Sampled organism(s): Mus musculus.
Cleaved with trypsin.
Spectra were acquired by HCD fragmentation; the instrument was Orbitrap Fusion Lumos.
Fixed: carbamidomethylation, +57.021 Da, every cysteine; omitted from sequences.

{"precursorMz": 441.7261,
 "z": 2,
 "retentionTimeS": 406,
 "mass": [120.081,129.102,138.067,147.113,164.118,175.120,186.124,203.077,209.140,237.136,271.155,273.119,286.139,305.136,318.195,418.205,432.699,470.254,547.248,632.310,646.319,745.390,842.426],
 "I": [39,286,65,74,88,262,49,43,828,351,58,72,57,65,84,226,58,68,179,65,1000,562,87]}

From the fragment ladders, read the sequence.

Neutral mass 881.438 Da (precursor m/z 441.7261, 2+).

In the y series, reading runs from the C-terminus and begins at water plus a proton (19.018):
y1 175.120: +156.102 = R
y? 418.205: +243.085 = a gap (could be D + Q, or E + N, or G + W, in either order)
y? 547.248: +129.043 = E
y? 646.319: +99.071 = V
y? 745.390: +99.071 = V
Delta (MH+ - last y): 137.05 = H

Together the steps give HVVE(243.085 Da)R, with each open stretch written as its mass.

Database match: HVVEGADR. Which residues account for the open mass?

GAD weighs 243.086, for the gap of 243.085.
Calculated mass 881.436 Da; observed 881.438 Da.

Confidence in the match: 99%
Labelled peaks: y1 at 175.120, a2 at 209.140, b2 at 237.136, y2-NH3 at 273.119, int. VEG at 286.139, b3-H2O at 318.195, y4 at 418.205, y5 at 547.248, y6 at 646.319, y7 at 745.390